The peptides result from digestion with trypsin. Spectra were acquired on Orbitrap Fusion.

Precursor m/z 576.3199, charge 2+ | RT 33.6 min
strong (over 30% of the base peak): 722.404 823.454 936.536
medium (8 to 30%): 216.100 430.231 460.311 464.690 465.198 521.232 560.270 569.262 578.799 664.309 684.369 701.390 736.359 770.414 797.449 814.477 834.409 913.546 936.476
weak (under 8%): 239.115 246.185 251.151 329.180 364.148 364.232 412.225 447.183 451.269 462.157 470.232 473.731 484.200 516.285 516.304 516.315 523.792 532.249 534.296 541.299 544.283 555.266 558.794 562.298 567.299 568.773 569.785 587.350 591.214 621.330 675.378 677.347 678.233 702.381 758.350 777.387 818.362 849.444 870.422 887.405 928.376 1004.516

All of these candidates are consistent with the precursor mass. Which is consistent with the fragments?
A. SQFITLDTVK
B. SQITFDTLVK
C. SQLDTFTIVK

The answer is B, SQITFDTLVK. Compare the matched b and y ions: 3 for A, 9 for B and 7 for C.

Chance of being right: 0.95
Explained peaks: b2 = 216.100, y2 = 246.185, b3 = 329.180, internal TFD = 364.148, y7 2+ = 412.225, b4 = 430.231, y4 = 460.311, internal TFDT = 465.198, y9-H2O 2+ = 523.792, b5-NH3 = 560.270, y6 = 722.404, y7 = 823.454, y8 = 936.536